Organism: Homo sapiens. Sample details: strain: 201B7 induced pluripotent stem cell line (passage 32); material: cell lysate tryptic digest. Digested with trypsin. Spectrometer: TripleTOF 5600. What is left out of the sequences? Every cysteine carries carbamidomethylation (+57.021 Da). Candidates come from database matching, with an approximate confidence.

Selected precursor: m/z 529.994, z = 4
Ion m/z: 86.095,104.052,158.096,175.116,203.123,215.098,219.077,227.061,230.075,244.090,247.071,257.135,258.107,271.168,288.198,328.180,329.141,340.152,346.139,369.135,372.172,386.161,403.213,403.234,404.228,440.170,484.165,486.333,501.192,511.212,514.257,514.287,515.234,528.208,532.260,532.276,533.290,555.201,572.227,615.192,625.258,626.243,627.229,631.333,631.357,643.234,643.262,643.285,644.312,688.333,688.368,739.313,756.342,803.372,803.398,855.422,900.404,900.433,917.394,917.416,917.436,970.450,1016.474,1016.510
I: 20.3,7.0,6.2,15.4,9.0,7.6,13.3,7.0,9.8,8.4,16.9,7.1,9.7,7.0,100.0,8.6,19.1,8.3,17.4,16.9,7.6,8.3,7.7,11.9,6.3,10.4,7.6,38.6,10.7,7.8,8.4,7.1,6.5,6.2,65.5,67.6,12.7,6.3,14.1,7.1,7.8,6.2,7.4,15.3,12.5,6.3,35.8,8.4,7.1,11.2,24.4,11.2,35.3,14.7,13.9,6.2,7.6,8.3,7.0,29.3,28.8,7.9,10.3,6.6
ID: DQQEAALVDMVNDGVEDLR [firm, 99%]
Modified residues: none
Calculated monoisotopic mass: 2115.9743 Da
Source protein: Glutathione S-transferase P (GSTP1, P09211)
Species: Homo sapiens
Stretches of unproven order: D1-Q2, Q3-E4
Marked peaks:
  86.095 imm. L/I
  104.052 imm. M
  175.116 y1
  230.075 internal ND
  244.090 b2
  258.107 internal QE
  288.198 y2
  403.234 y3
  484.165 b4-NH3
  501.192 b4
  514.257 y4-H2O
  532.276 y4
  555.201 b5-NH3
  572.227 b5
  625.258 b6-H2O
  626.243 b6-NH3
  631.333 y5
  643.262 b6
  688.368 y6
  739.313 b7-NH3
  756.342 b7
  803.398 y7
  855.422 b8
  900.404 y8-NH3
  917.436 y8
  970.450 b9
  1016.510 y9